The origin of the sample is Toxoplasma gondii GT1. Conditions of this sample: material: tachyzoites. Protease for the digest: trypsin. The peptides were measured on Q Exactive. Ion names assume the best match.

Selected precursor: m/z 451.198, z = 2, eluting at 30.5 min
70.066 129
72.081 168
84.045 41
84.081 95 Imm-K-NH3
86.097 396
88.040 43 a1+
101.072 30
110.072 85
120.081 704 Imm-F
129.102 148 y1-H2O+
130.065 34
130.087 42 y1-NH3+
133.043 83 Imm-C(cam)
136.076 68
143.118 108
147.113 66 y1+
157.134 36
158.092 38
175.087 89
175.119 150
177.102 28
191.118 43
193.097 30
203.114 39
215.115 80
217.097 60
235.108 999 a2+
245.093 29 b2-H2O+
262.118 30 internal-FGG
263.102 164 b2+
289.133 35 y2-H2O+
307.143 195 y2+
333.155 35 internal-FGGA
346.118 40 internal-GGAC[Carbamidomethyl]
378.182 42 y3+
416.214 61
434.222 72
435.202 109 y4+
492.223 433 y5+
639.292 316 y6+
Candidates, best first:
#1 DFFGGAC[Carbamidomethyl]K (very strong)
Calculated mass: 900.3800 Da
Bonds covered: 6 of 7
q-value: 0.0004
Species: Toxoplasma gondii
Precursor neutral mass: 900.381 Da